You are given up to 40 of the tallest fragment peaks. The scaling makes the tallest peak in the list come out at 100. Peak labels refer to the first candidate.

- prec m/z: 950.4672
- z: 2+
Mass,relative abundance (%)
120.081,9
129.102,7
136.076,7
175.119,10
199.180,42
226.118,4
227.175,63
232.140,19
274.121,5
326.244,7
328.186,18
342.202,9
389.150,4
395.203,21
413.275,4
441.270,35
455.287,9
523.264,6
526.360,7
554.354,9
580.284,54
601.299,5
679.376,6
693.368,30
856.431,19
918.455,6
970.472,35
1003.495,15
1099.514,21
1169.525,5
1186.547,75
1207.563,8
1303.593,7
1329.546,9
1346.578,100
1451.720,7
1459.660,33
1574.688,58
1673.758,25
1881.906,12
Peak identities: y1+ = 175.119, y2+ = 232.140, y3+ = 395.203, y4+ = 523.264, y5+ = 580.284, y6+ = 693.368, y7+ = 856.431, y8+ = 970.472, y9+ = 1099.514, y10+ = 1186.547, y11+ = 1346.578, y12+ = 1459.660, y13+ = 1574.688, y14+ = 1673.758, b2+ = 227.175, b3+ = 326.244, b4+ = 441.270, b5+ = 554.354, b10+ = 1207.563, y10-NH3+ = 1169.525, y11-NH3+ = 1329.546, a2+ = 199.180, a4+ = 413.275, a5+ = 526.360, int. LC(+57.02) = 274.121, int. LVD = 328.186, int. DLC(+57.02) = 389.150, imm(Y) = 136.076
Peptide: LLVDLC(+57.02)SENYLGQYGR (prob. 99%)
Formula: C83H130N22O27S
Monoisotopic mass: 1898.9196 Da
Explained intensity: 88%
Cleavages seen: 14 of 15
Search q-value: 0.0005
Residues the ladder does not order: none

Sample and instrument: Organism: Nicotiana benthamiana. Experimental condition: material: leaf nuclear fractions and isolated Cajal bodies; extract: fluorescence-activated sorted nuclei and particles, crosslink reversed; method: label-free, Orbitrap Exploris 480, top20 HCD; pooled peak list. Protease: trypsin. Peaks come from MaxQuant's processed lists, in which most multiply charged fragments are given as 1+.